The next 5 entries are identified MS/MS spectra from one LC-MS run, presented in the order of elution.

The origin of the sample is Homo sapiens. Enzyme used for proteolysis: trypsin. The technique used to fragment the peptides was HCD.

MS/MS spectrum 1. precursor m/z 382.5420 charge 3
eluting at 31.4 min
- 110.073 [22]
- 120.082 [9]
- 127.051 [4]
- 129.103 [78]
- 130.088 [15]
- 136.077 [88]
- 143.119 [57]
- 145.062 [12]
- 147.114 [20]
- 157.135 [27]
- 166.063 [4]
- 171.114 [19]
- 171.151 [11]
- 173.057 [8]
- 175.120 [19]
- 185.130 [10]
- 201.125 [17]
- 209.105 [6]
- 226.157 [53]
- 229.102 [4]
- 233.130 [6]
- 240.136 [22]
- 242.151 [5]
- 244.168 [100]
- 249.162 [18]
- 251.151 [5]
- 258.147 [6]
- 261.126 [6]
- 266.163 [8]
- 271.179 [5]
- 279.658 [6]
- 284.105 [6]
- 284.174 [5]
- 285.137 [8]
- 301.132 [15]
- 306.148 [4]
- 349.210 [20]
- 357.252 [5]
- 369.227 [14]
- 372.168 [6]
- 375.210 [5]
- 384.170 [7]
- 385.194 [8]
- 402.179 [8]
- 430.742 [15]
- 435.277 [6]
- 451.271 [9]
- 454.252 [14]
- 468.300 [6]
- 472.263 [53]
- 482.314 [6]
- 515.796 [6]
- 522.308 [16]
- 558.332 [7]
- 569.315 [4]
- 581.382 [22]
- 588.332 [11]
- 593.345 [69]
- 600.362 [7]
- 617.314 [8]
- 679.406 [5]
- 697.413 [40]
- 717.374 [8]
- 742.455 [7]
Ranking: {"N(+0.98)GLYPKPMPK": "near certain"}
Mods: deamidation on N1
Calculated mass: 1144.5951 Da
Protein: tRNA-uridine aminocarboxypropyltransferase 2 (DTWD2, Q8NBA8)
Protein positions: 272-281
Taxon: Homo sapiens
Order taken from the database: none
Annotated peaks: y1-H2O 129.103; y1-NH3 130.088; immonium Y 136.077; a2 145.062; y1 147.114; b2 173.057; y2-H2O 226.157; y2 244.168; a3 258.147; y6++ 349.210; y3 375.210; y7++ 430.742; y4-H2O 454.252; y4 472.263; y9++ 515.796; y5 600.362; y6 697.413

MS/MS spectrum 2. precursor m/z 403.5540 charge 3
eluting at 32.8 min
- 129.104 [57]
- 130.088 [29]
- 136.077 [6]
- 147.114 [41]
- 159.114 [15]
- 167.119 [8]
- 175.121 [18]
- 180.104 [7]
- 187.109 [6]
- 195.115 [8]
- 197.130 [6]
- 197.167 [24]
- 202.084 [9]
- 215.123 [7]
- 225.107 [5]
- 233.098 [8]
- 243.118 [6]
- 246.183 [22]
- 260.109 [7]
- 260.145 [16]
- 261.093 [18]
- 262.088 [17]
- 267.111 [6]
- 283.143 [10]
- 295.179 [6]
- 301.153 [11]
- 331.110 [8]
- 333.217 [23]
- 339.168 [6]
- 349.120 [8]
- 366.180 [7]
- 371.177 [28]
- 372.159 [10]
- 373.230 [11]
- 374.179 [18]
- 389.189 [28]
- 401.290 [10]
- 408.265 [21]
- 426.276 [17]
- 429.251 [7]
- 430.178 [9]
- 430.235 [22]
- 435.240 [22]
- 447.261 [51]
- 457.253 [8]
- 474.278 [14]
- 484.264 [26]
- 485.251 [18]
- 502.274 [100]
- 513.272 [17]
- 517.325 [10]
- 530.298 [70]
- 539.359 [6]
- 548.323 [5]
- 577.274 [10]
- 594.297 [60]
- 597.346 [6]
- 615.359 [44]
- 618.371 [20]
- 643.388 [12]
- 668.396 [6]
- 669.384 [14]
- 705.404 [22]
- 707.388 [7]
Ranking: {"KMELLM(+15.99)NSVK": "near certain"}
Mods: oxidation on M6
Calculated mass: 1207.6305 Da
Protein: tRNA-uridine aminocarboxypropyltransferase 2 (DTWD2, Q8NBA8)
Protein positions: 288-297
Taxon: Homo sapiens
Order taken from the database: K1-M2
Annotated peaks: y1-H2O 129.104; y1-NH3 130.088; y1 147.114; int(SV-CO) 159.114; int(SV) 187.109; int(NS) 202.084; int(ME-CO) 233.098; b2-NH3 243.118; y2 246.183; b2 260.145; int(ME) 261.093; int(M(+15.99)N) 262.088; int(NSV-H2O) 283.143; int(NSV) 301.153; int(M(+15.99)NS-H2O) 331.110; y3 333.217; int(M(+15.99)NS) 349.120; b3-H2O 371.177; b3-NH3 372.159; int(MEL) 374.179; b3 389.189; y4-H2O 429.251; y4-NH3 430.235; y4 447.261; a4 474.278; b4-H2O 484.264; b4-NH3 485.251; b4 502.274; y5-CH4SO 530.298; y5-NH3 577.274; y5 594.297; b5-H2O 597.346; b5 615.359; y6-CH4SO 643.388; y6 707.388

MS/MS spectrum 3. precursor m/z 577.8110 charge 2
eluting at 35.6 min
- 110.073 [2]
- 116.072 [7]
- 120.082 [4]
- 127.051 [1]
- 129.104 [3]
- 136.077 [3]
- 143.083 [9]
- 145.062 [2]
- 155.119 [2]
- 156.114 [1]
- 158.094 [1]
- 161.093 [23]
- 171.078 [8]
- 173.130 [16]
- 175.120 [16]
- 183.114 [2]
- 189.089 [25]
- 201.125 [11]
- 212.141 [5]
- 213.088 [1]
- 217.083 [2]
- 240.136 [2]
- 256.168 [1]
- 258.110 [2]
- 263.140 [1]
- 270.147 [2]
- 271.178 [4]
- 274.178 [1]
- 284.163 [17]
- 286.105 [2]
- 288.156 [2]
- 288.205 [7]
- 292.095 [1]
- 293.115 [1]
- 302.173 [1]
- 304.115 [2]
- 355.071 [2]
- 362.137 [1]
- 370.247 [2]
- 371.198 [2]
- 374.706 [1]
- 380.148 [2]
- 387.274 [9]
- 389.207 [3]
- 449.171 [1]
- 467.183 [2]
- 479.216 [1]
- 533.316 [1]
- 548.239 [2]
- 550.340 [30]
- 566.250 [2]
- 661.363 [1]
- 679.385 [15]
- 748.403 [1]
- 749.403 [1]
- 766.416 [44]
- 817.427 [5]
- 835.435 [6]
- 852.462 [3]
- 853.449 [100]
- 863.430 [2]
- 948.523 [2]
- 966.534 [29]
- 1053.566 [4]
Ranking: {"TSISSQ(+0.98)YVIR": "near certain"}
Mods: deamidation on Q6
Calculated mass: 1153.5979 Da
Protein: tRNA-uridine aminocarboxypropyltransferase 2 (DTWD2, Q8NBA8)
Protein positions: 204-213
Taxon: Homo sapiens
Order taken from the database: none
Annotated peaks: immonium Y 136.077; y1-NH3 158.094; a2 161.093; b2-H2O 171.078; int(SI-CO) 173.130; y1 175.120; int(SI-H2O) 183.114; b2 189.089; int(SI) 201.125; int(SQ(+0.98)) 217.083; int(YV) 263.140; int(SIS-H2O) 270.147; y2-NH3 271.178; a3 274.178; b3-H2O 284.163; int(SSQ(+0.98)-H2O) 286.105; int(SIS) 288.156; y2 288.205; int(Q(+0.98)Y) 293.115; b3 302.173; int(SSQ(+0.98)) 304.115; int(SQ(+0.98)Y-H2O) 362.137; y3-NH3 370.247; b4-H2O 371.198; y6-H2O++ 374.706; int(SQ(+0.98)Y) 380.148; y3 387.274; b4 389.207; int(SSQ(+0.98)Y) 467.183; int(SQ(+0.98)YV) 479.216; y4-NH3 533.316; y4 550.340; y5 679.385; y6-H2O 748.403; y6 766.416; y7-H2O 835.435; y7 853.449; y8-H2O 948.523; y8 966.534; y9 1053.566

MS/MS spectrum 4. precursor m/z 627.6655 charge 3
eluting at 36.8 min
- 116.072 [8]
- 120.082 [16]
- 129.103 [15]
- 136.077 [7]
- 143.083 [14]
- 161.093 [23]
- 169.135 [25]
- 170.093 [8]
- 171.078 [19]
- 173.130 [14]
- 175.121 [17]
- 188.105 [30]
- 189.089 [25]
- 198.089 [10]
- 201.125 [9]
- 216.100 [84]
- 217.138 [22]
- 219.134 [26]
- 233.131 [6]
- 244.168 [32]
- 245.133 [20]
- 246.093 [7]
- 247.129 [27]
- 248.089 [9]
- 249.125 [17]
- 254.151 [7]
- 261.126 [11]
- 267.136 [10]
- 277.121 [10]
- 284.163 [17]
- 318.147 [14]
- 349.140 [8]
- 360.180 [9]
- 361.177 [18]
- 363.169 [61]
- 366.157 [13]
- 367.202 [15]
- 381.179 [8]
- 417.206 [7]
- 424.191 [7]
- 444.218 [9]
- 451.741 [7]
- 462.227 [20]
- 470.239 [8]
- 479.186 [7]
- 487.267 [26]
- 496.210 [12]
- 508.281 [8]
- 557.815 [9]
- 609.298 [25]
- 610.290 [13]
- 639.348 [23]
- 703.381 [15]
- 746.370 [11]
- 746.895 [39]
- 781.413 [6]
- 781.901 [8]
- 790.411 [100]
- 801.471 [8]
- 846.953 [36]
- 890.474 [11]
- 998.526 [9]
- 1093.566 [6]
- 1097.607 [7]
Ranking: {"TSISSQYVIRMQPTNR": "near certain"}
Mods: none
Calculated mass: 1879.9574 Da
Protein: tRNA-uridine aminocarboxypropyltransferase 2 (DTWD2, Q8NBA8)
Protein positions: 204-219
Taxon: Homo sapiens
Order taken from the database: M11-Q12, P13-N15
Annotated peaks: immonium Y 136.077; a2 161.093; b2-H2O 171.078; y1 175.121; b2 189.089; b3-H2O 284.163; y7++ 451.741; y4-NH3 470.239; y4 487.267; y8++ 508.281; y9++ 557.815; y10++ 639.348; y11++ 703.381; y6 746.370; y12++ 746.895; y13-H2O++ 781.413; y13-NH3++ 781.901; y13++ 790.411; y14++ 846.953; y15++ 890.474; y8-NH3 998.526; y9-NH3 1097.607

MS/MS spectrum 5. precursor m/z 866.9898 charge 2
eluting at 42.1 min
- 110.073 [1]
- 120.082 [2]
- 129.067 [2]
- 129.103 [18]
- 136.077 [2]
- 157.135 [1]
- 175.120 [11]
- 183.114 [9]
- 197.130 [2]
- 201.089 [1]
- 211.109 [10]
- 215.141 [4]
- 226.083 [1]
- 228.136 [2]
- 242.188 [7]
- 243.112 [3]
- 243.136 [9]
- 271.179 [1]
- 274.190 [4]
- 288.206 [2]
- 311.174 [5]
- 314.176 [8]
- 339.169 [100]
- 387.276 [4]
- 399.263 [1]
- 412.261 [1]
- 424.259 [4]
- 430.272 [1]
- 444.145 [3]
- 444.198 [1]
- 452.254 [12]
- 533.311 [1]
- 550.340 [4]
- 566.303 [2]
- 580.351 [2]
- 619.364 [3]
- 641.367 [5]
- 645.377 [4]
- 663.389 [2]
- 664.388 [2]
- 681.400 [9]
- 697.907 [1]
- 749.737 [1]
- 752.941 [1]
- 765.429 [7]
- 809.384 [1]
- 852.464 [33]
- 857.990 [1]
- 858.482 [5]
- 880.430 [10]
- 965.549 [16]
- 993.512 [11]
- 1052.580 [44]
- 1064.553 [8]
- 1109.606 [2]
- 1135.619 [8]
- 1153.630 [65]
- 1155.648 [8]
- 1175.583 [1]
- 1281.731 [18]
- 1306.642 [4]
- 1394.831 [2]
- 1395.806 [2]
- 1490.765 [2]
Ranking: {"(-17.03)-QVQLKTSISSQYVIR": "near certain"}
Mods: cyclisation to pyroglutamate on the N-terminus
Calculated mass: 1731.9519 Da
Protein: tRNA-uridine aminocarboxypropyltransferase 2 (DTWD2, Q8NBA8)
Protein positions: 199-213
Taxon: Homo sapiens
Order taken from the database: Q1-V2, S10-Q11
Annotated peaks: immonium Y 136.077; y1 175.120; a2 183.114; b2 211.109; int(VQ) 228.136; int(LK) 242.188; y2-NH3 271.179; y2 288.206; a3 311.174; b3 339.169; y3 387.276; a4 424.259; int(LKTS) 430.272; b4 452.254; y4-NH3 533.311; y4 550.340; b5 580.351; y11++ 641.367; b6-H2O 663.389; b6 681.400; y12++ 697.907; y13-H2O++ 752.941; y6 765.429; y7 852.464; parent-H2O++ 857.990; parent-NH3++ 858.482; y8 965.549; y9 1052.580; y10-H2O 1135.619; y10 1153.630; y11 1281.731